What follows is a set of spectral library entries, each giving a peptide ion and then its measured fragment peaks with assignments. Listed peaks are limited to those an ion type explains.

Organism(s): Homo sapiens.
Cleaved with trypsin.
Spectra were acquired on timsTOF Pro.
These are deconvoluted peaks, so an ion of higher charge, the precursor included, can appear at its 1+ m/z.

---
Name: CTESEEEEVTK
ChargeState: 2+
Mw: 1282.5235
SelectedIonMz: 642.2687
Mz: [1180.521, 1162.503, 1079.480, 1036.376, 950.438, 863.399, 808.267, 734.357, 605.313, 532.175, 476.272, 421.139, 347.225, 334.111, 316.092]
abundance: [11, 18, 44, 7, 100, 43, 8, 55, 20, 10, 26, 8, 5, 3, 23]
label: ["y10", "y10-H2O", "y9", "b9", "y8", "y7", "b7", "y6", "y5", "b5-H2O", "y4", "b4", "y3", "b3", "b3-H2O"]
Estimated probability: 99%

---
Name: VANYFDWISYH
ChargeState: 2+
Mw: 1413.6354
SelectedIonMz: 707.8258
Mz: [1315.580, 1244.537, 1130.496, 967.433, 896.390, 820.362, 710.318, 705.334, 622.770, 595.289, 519.253, 484.220, 448.216, 425.182, 420.221, 406.169, 319.136]
abundance: [10, 20, 47, 92, 8, 100, 8, 44, 14, 12, 37, 13, 14, 6, 17, 48, 10]
label: ["y10", "y9", "y8", "y7", "b7", "y6", "b6", "y5", "y9++", "b5", "y4", "y7++", "b4", "internal NYF", "a4", "y3", "y2"]
Estimated probability: 99%